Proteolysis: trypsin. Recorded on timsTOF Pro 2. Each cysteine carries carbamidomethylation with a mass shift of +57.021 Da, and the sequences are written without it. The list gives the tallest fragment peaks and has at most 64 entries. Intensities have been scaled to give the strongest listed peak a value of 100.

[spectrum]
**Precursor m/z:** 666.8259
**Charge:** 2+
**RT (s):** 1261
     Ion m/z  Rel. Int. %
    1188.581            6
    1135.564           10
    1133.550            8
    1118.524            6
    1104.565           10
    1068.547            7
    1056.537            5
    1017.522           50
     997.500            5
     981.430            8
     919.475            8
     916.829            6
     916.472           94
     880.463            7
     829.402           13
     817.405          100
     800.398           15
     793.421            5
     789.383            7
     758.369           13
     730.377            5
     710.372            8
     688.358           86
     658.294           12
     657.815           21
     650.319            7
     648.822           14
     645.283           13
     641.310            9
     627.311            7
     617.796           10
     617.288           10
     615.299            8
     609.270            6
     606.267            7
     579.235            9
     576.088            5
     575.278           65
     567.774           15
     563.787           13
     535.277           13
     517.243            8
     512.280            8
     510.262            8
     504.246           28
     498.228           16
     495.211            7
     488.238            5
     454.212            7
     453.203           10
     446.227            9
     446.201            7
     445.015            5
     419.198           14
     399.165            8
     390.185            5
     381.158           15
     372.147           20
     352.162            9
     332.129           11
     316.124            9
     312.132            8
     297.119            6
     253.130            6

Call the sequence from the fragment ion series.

A neutral mass of 1331.637 Da follows from the precursor at m/z 666.8259 with charge 2+.

y ions in order from the C-terminus, measured from water plus a proton (19.018):
y 504.246: +485.228 = residues not identified by this step
y 575.278: +71.032 = A
y 688.358: +113.080 = L/I
y 817.405: +129.047 = E
y 916.472: +99.067 = V
y 1017.522: +101.050 = T
y 1104.565: +87.043 = S
What remains between the final y ion and the whole peptide (MH+)? 228.08 = a mass that would fit M + P, or N + N

b series, read from the N-terminus, beginning at a proton (1.007):
b 316.124: +315.117 = a mass that would fit E + W
b 645.283: +329.159 = residues not identified by this step
b 758.369: +113.086 = L/I
b 829.402: +71.033 = A
Final b -> MH+ less water: 485.23 = residues not identified by this step

So far the sequence reads [228.08]STVELA[485.228], with masses in place of the unread parts. Mass does not tell L from I, so L stands for either.

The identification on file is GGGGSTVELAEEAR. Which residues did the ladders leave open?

- GGGG: calculated 228.086, observed 228.08
- EEAR: calculated 485.223, observed 485.228
The peptide's calculated mass is 1331.632 Da.

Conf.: 99%
Peak assignments: {"b5": 316.124, "b6-H2O": 399.165, "b7-H2O": 498.228, "y4": 504.246, "y5": 575.278, "a8": 617.288, "b8": 645.283, "precursor-H2O²⁺": 657.815, "y6": 688.358, "a9": 730.377, "b9": 758.369, "y7": 817.405, "b10": 829.402, "y8": 916.472, "y9": 1017.522, "y10": 1104.565}